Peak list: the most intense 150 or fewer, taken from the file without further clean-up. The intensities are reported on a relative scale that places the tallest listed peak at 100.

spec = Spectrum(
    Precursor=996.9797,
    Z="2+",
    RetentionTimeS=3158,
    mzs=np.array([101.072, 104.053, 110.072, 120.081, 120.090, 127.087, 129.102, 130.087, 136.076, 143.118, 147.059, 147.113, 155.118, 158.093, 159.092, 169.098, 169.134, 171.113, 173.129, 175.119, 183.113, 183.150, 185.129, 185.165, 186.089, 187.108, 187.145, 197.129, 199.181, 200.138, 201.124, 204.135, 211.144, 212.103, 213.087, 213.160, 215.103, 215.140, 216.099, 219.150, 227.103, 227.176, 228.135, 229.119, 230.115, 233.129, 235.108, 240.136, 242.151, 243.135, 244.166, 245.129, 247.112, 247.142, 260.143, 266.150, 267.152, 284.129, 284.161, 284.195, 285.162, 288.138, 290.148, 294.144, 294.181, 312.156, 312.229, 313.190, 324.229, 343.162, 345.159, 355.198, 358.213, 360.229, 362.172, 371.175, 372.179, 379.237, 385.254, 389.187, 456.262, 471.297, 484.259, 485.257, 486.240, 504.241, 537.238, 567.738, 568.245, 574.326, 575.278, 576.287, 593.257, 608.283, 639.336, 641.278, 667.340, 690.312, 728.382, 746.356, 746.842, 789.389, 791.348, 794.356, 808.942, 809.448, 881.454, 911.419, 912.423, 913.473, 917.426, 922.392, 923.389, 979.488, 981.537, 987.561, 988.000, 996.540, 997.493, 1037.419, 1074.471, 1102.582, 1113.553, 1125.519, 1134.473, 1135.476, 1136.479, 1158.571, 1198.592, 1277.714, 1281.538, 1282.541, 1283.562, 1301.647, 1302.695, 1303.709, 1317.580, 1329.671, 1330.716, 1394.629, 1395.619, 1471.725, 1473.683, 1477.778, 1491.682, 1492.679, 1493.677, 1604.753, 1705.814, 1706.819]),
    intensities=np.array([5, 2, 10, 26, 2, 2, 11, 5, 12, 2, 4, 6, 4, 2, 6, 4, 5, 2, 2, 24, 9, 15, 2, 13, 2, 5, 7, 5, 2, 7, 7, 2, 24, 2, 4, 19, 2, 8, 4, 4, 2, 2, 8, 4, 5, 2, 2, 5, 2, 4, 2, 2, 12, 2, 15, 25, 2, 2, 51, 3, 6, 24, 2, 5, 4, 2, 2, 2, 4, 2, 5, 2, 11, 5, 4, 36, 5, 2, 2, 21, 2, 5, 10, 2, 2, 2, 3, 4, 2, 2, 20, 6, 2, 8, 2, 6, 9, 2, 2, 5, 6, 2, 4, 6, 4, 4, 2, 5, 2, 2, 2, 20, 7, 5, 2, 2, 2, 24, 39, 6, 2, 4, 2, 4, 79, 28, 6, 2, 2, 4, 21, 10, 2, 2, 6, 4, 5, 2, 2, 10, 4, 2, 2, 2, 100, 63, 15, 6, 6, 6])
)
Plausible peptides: {"LC[+71.0371]TLPLFPDMTDADVDR": "almost certain, 99%"}
Modifications: propionamide on C2
Monoisotopic mass: 1991.9332 Da
Cleavages seen: 15 of 16
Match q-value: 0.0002
Measured neutral mass: 1991.945 Da
Order not shown by the fragments: L1-C2
Marked peaks: 175.119 y1 +R; 290.148 y2 +D; 504.241 y4 +DV; 575.278 y5 +A; 690.312 y6 +D; 791.348 y7 +T; 922.392 y8 +M; 1037.419 y9 +D; 1134.473 y10 +P; 567.738 y10++; 1281.538 y11 +F; 641.278 y11++; 1394.629 y12 +L; 1491.682 y13 +P; 746.356 y13++; 1705.814 y15 +TL; 288.138 b2 +LC[+71.0371]; 389.187 b3 +T; 1604.753 b14; 158.093 y1-NH3; 486.240 y4-H2O; 1473.683 y13-H2O; 371.175 b3-H2O; 484.259 b4-H2O; 1471.725 b13-H2O; 260.143 a2; 183.150 internal-LP-CO; 187.108 internal-DV-CO; 187.145 internal-TL-CO; 197.129 internal-TL-H2O; 211.144 internal-LP; 213.087 internal-PD; 215.103 internal-DV; 215.140 internal-TL; 245.129 internal-FP; 324.229 internal-LPL; 358.213 internal-PLF; 471.297 internal-LPLF; 104.053 M immonium; 120.081 F immonium; 372.179 b3-H2O isotope; 568.245 y10++ isotope; 923.389 y8 isotope; 1135.476 y10 isotope; 1136.479 y10 2nd isotope; 1282.541 y11 isotope; 1492.679 y13 isotope; 1493.677 y13 2nd isotope; 1706.819 y15 isotope

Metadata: Digestion protease: trypsin. Instrument used: Q Exactive.